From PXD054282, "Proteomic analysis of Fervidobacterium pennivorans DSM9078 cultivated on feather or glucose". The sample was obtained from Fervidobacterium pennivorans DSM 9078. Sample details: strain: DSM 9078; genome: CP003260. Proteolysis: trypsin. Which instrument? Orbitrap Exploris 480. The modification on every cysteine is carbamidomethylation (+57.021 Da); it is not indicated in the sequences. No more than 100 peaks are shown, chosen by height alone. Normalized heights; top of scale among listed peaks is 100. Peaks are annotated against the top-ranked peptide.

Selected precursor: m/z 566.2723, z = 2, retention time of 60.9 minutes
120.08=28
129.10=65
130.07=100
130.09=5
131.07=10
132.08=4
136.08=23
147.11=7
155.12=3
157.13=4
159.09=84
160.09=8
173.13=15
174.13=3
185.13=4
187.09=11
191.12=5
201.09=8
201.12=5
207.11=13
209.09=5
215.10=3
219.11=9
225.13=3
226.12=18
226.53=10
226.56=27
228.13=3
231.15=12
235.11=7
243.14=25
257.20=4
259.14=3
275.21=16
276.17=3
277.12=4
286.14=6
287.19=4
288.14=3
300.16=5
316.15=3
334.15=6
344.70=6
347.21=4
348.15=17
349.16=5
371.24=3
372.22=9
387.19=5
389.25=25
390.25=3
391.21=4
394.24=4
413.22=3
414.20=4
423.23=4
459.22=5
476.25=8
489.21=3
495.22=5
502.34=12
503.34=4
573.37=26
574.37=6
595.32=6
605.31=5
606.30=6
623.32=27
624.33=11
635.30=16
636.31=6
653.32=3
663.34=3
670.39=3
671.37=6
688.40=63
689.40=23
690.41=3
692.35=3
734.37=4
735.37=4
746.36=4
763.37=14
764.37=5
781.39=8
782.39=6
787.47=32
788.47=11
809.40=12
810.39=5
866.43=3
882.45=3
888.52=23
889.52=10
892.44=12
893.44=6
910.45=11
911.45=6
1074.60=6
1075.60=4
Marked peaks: F immonium = 120.08; y1-H2O = 129.10; y1-NH3 = 130.09; Y immonium = 136.08; y1 = 147.11; a2 = 207.11; b2 = 235.11; y3 = 423.23; y5 = 635.30; y5 iso1 = 636.31; y6 = 734.37
Potential peptides:
- AYYVPDFEK (prob. 0.65)